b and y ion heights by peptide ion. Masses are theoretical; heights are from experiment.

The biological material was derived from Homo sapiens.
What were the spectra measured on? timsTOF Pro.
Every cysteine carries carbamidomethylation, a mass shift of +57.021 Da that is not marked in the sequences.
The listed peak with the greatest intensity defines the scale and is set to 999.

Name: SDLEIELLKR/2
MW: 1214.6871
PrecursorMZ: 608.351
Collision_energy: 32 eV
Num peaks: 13
303.214 322 y2
316.150 611 b3
416.298 248 y3
445.193 438 b4
529.382 74 y4
558.277 545 b5
658.425 999 y5
687.320 165 b6
771.509 660 y6
800.404 347 b7
900.551 314 y7
1013.635 545 y8
1128.662 429 y9

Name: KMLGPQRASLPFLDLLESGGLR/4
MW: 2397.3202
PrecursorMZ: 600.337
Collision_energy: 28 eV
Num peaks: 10
288.203 999 y2
480.261 661 y9^2
485.269 472 b9^2
536.803 837 y10^2
655.360 878 b6
663.871 567 b12^2
720.413 797 b13^2
731.405 391 y7
955.532 135 b17^2
1072.600 122 y10

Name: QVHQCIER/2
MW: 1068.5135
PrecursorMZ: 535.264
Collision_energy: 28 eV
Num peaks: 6
365.193 999 b3
417.246 392 y3
577.276 345 y4
705.335 476 y5
842.394 642 y6
941.462 452 y7

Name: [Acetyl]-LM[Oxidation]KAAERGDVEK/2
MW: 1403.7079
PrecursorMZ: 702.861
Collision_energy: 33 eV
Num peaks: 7
490.251 648 y4
502.269 143 b4
702.349 999 b6
703.373 758 y6
832.416 692 y7
903.453 560 y8
974.490 538 y9

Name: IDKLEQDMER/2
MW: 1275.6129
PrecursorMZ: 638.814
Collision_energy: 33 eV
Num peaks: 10
357.213 355 b3
435.202 999 y3
470.297 616 b4
550.229 224 y4
599.340 336 b5
678.288 570 y5
807.330 681 y6
920.414 700 y7
1048.509 261 y8
1163.536 364 y9

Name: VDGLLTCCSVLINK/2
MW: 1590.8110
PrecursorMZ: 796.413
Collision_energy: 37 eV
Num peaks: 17
215.103 215 b2
261.156 598 y2
272.124 382 b3
374.240 744 y3
385.208 891 b4
487.324 548 y4
498.292 206 b5
586.392 431 y5
673.424 186 y6
833.455 509 y7
993.486 725 y8
1094.533 999 y9
1105.502 88 b10
1207.617 362 y10
1218.586 98 b11
1377.723 88 y12
1445.713 88 b13

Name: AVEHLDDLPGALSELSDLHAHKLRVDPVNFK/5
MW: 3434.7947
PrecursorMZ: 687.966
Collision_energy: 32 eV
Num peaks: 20
300.155 202 b3
408.224 786 y3
447.222 719 b8^2
495.748 674 b9^2
550.298 595 b5
559.777 539 b11^2
604.345 977 y5
665.325 471 b6
676.893 348 y11^2
712.412 123 y12^2
780.352 225 b7
893.436 999 b8
894.997 471 y15^2
938.513 640 y16^2
995.055 550 y17^2
1047.510 561 b10
1059.576 415 y18^2
1103.092 640 y19^2
1118.548 404 b11
1159.634 662 y20^2